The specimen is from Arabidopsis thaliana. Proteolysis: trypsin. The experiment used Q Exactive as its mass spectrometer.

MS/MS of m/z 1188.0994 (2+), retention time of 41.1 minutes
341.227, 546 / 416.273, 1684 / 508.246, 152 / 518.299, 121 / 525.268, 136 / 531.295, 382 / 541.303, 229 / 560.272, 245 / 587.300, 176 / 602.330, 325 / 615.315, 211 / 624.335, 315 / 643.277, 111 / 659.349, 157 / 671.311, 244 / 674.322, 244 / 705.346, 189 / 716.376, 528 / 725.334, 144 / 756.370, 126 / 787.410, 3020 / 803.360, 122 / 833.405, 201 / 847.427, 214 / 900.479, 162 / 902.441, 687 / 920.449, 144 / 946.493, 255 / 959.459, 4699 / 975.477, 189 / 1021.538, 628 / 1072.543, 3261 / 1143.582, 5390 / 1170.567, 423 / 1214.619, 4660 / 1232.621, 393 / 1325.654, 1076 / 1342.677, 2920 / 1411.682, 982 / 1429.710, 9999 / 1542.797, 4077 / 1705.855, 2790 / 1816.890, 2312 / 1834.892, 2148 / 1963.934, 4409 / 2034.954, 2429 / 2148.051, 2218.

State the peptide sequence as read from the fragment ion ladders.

Precursor m/z 1188.0994 at 2+ works out to 2374.184 Da neutral mass.

y ions in order from the C-terminus, measured from water plus a proton (19.018):
y 531.295: +512.277 = an unread stretch
y 602.330: +71.035 = A
y 716.376: +114.046 = N
y 787.410: +71.034 = A
y 902.441: +115.031 = D
y 959.459: +57.018 = G
y 1072.543: +113.084 = L/I
y 1143.582: +71.039 = A
y 1214.619: +71.037 = A
y 1342.677: +128.058 = Q
y 1429.710: +87.033 = S
y 1542.797: +113.087 = L/I
y 1705.855: +163.058 = Y
y 1834.892: +129.037 = tentatively E
y 1963.934: +129.042 = E
y 2148.051: +184.117 = a gap that may be A + L/I (this step gives no order)
What remains between the final y ion and the whole peptide (MH+)? 227.14 = a gap that may be A + R, or L/I + N, or Q + V (this step gives no order)

Start at 1.007 (a proton) and follow the b series from the N-terminus:
b 541.303: +540.296 = an unread stretch
b 833.405: +292.102 = a gap that may be E + Y (this step gives no order)
b 946.493: +113.088 = L/I
b 1232.621: +286.128 = an unread stretch

Putting the steps together: [227.14 Da][184.117 Da]E[129.037 Da]YLSQAALGDANA[512.277 Da]. This is not a full sequence. Each L may be isoleucine.

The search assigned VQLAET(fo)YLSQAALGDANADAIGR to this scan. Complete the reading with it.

227.14 Da is VQ, whose residues add up to 227.127.
184.117 Da is LA, whose residues add up to 184.121.
129.037 Da is T(fo), whose residues add up to 129.043.
512.277 Da is DAIGR, whose residues add up to 512.271.
Calculated mass 2374.176 Da; observed 2374.184 Da.

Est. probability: 90%
Ion assignments: 531.295 (y5) | 602.330 (y6) | 716.376 (y7) | 787.410 (y8) | 902.441 (y9) | 959.459 (y10) | 1072.543 (y11) | 1143.582 (y12) | 1214.619 (y13) | 1342.677 (y14) | 1429.710 (y15) | 1542.797 (y16) | 1705.855 (y17) | 1834.892 (y18) | 1963.934 (y19) | 2148.051 (y21) | 541.303 (b5) | 833.405 (b7) | 946.493 (b8) | 1232.621 (b11) | 1325.654 (y14-NH3) | 1411.682 (y15-H2O) | 1816.890 (y18-H2O)